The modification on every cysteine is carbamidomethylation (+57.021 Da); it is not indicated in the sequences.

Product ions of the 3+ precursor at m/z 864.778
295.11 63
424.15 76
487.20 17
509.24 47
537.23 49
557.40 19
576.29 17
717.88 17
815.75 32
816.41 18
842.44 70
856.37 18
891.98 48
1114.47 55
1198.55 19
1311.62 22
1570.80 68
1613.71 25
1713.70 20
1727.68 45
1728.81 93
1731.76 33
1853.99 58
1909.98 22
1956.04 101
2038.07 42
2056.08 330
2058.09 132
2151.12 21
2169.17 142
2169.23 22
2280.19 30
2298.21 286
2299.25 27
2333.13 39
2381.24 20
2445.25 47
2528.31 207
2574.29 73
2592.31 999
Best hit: FM[+15.9949]EITTAVIHSHEDRHDIALLK
Confidence: probable, 90%
Alternative assignments: none in contention
Mods: oxidation on M2
Formula: C114H182N32O35S
Calculated monoisotopic mass: 2591.3166 Da
Explained intensity: 70%
Bond coverage: 10 of 21
Source protein: Peptidase S1 domain-containing protein (LOC116063306, A0A8C9Z2W3)
Position in protein: 150-171
Measured neutral mass: 2591.312 Da
Residues whose order the peaks leave open: H10-D17, I18-L20, L21-K22
Ions assigned:
295.11 63 b2
424.15 76 b3
487.20 17 unassigned
509.24 47 unassigned
537.23 49 b4
557.40 19 y5
576.29 17 unassigned
717.88 17 unassigned
815.75 32 y21^3
816.41 18 unassigned
842.44 70 y14^2
856.37 18 unassigned
891.98 48 y15^2
1114.47 55 unassigned
1198.55 19 unassigned
1311.62 22 unassigned
1570.80 68 y13
1613.71 25 unassigned
1713.70 20 unassigned
1727.68 45 unassigned
1728.81 93 unassigned
1731.76 33 unassigned
1853.99 58 y16
1909.98 22 unassigned
1956.04 101 unassigned
2038.07 42 y18-H2O
2056.08 330 y18
2058.09 132 unassigned
2151.12 21 unassigned
2169.17 142 y19
2169.23 22 unassigned
2280.19 30 y20-H2O
2298.21 286 y20
2299.25 27 unassigned
2333.13 39 b20
2381.24 20 y21-CH4SO
2445.25 47 y21
2528.31 207 unassigned
2574.29 73 unassigned
2592.31 999 precursor

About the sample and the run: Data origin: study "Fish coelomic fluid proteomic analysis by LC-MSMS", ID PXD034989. The study characterises the proteome of rainbow trout coelomic fluid and looks for proteins that explain why salmonid eggs stay viable after ovulation. Coelomic fluid from three salmonid species was compared with ovarian fluid from non-salmonid fishes. Rainbow trout coelomic fluid was also fractionated by gel filtration and anion exchange, and the fractions that preserved egg viability were analysed. Digestion of the proteins employed trypsin. Acquired on timsTOF Pro.